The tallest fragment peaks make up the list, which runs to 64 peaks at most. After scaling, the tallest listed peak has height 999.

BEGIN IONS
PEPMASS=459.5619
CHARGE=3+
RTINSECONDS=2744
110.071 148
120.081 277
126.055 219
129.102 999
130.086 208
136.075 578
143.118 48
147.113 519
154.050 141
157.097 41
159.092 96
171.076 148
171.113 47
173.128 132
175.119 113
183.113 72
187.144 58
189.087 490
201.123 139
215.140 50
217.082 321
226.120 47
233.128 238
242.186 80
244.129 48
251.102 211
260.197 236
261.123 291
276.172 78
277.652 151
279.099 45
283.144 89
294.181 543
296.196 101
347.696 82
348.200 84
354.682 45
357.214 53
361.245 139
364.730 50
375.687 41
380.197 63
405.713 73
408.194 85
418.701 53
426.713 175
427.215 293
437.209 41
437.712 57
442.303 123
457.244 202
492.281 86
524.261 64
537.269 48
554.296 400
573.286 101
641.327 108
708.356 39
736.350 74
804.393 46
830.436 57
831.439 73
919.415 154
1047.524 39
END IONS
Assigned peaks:
- 129.102: y1-H2O
- 136.075: immonium Y
- 294.181: y2
- 147.113: y1
- 189.087: a2
- 554.296: y4
- 217.082: b2
- 261.123: int. PY
- 120.081: immonium F
- 233.128: int. PY-CO
- 251.102: int. YS
- 130.086: y1-NH3
- 457.244: y3
- 919.415: y7
- 277.652: y4 2+
- 641.327: y5
- 573.286: b5
- 408.194: int. PYF
- 242.186: int. IK
- 276.172: y2-H2O
- 736.350: b6
- 524.261: y8 2+
- 357.214: int. IKD
- 537.269: y4-NH3
- 244.129: int. KD
- 804.393: y6
- 279.099: int. DY
- 708.356: a6
Potential peptides: {"SEIKDYSPYFK": "firm"}
Elemental formula: C65H93N13O20
Monoisotopic mass: 1375.6660 Da
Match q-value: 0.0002
From protein: Keratin, type I cytoskeletal 16 (KRT16, P08779)
Protein's organism: Homo sapiens
Observed mass: 1375.664 Da

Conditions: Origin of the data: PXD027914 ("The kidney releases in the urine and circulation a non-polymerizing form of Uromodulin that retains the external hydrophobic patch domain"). This sample is of Homo sapiens origin. Recorded for this sample: material: urine; method: Orbitrap Exploris 480, FAIMS 3 compensation voltages, 180 min gradient. The peptides come from proteins digested with trypsin. How were the ions fragmented? By HCD.